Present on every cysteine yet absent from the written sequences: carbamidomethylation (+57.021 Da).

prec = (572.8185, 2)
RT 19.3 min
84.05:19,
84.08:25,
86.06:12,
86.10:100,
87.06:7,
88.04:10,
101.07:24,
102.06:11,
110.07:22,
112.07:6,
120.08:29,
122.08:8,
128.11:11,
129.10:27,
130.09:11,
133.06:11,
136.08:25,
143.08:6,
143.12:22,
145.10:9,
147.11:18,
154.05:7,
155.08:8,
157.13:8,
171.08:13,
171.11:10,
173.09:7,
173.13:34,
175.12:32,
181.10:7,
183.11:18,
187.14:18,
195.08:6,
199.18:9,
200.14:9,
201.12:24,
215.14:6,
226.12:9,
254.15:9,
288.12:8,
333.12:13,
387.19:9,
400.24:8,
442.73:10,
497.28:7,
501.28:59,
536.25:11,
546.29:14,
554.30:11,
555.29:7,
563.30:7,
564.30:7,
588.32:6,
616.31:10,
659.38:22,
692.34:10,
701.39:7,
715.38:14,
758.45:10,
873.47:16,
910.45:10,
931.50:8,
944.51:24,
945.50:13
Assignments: 84.08 -> immonium K-NH3; 86.10 -> immonium L/I; 87.06 -> immonium N; 88.04 -> immonium D; 129.10 -> y1-H2O; 130.09 -> y1-NH3; 147.11 -> y1; 173.13 -> a2; 183.11 -> b2-H2O; 201.12 -> b2; 254.15 -> b3-H2O; 288.12 -> int. TAD; 387.19 -> b4; 546.29 -> y5; 564.30 -> parent-NH3++; 659.38 -> y6; 758.45 -> y7; 873.47 -> y8; 944.51 -> y9
Top hit: VTADVINAAE(me)K, probability 0.85; or anything else, probability 0.15
Chemical formula: C49H85N13O18
Monoisotopic mass: 1143.6136 Da
Error: +7.8 ppm
Intensity explained: 41%
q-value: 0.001
Source protein: D-3-phosphoglycerate dehydrogenase (PHGDH, O43175)
Location: 59-69
Species: Homo sapiens
Measured neutral mass: 1143.622 Da
Order taken from the database: V1-T2, N7-E10

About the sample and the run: The specimen is from Homo sapiens. Experimental condition: material: kidney biopsy, formalin-fixed paraffin-embedded; clinical group: focal segmental glomerulosclerosis (children). enzyme=trypsin. MS/MS on Q Exactive HF, fragmentation by HCD.